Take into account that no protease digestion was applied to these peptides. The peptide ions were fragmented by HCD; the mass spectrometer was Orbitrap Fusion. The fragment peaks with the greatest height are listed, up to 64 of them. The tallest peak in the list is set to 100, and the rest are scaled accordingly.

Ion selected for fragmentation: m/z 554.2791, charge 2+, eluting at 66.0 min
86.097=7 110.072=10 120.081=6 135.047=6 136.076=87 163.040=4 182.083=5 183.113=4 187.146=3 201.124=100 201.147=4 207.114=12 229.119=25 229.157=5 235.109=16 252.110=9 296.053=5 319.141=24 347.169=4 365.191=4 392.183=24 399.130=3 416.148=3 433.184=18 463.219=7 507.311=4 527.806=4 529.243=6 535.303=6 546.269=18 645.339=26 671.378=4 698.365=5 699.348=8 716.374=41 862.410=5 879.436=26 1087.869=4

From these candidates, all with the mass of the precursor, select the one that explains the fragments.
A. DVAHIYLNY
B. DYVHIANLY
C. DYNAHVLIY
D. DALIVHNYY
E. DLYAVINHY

Answer: E, DLYAVINHY. Per candidate, the matched b and y ions number 2 for A, 2 for B, 2 for C, 1 for D and 10 for E.

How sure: 0.99
What each peak is: 182.083 [y1] | 319.141 [y2] | 433.184 [y3] | 546.269 [y4] | 645.339 [y5] | 716.374 [y6] | 879.436 [y7] | 229.119 [b2] | 392.183 [b3] | 463.219 [b4] | 529.243 [y4-NH3] | 699.348 [y6-NH3] | 862.410 [y7-NH3] | 201.124 [a2] | 207.114 [YA-CO internal] | 235.109 [YA internal] | 252.110 [NH internal] | 86.097 [immonium L/I] | 110.072 [immonium H] | 136.076 [immonium Y]